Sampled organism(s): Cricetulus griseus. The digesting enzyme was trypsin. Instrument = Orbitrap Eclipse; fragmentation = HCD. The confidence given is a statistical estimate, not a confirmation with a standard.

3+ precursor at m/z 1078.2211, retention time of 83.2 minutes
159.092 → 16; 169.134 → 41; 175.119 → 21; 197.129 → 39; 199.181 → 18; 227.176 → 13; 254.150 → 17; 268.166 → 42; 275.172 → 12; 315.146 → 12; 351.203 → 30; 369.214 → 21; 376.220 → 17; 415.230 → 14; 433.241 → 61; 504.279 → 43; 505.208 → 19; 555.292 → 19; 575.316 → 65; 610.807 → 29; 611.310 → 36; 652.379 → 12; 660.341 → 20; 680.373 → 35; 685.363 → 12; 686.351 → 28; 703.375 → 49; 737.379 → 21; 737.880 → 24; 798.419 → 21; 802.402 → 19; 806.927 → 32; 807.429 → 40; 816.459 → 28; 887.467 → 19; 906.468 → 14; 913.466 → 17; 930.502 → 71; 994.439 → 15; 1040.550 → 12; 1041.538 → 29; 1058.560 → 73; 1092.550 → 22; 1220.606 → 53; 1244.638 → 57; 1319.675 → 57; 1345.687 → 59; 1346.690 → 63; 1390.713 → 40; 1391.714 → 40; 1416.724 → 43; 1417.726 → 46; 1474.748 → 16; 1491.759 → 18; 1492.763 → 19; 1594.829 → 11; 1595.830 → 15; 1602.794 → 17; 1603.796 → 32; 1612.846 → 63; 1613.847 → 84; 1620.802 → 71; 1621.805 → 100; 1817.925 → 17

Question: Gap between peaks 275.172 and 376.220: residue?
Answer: It works out to 101.048, which fits threonine (T) (residue mass 101.048).

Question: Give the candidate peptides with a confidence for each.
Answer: LLTNTHPEWQVATEPVATWQNIQAAGTQK (0.99)

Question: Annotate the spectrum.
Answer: y2 275.172, y3 376.220, y4 433.241, y5 504.279, y6 575.316, y7 703.375, y8 816.459, y9 930.502, y10 1058.560, y11 1244.638, y12 1345.687, y13 1416.724, y15 1612.846, y15++ 806.927, b2 227.176, b6 680.373, b8 906.468, b9 1092.550, b10 1220.606, b10++ 610.807, b11 1319.675, b11++ 660.341, b12 1390.713, b13 1491.759, b14 1620.802, y4-H2O 415.230, y7-H2O 685.363, y7-NH3 686.351, y9-NH3 913.466, y10-H2O 1040.550, y10-NH3 1041.538, y15-H2O 1594.829, y15-NH3 1595.830, y15-NH3++ 798.419, b13-H2O++ 737.379, b14-H2O 1602.794, b25-H2O++ 1391.714, a2 199.181, a6 652.379, int(PV-CO) 169.134, int(PV) 197.129, int(PVA) 268.166, int(WQ) 315.146, int(PVAT) 369.214, int(PVATW) 555.292, W immonium 159.092, b10++ M+1 611.310, b13-H2O++ M+1 737.880, y15++ M+1 807.429, y12 M+1 1346.690, y13 M+1 1417.726, b13 M+1 1492.763, b14-H2O M+1 1603.796, y15 M+1 1613.847, b14 M+1 1621.805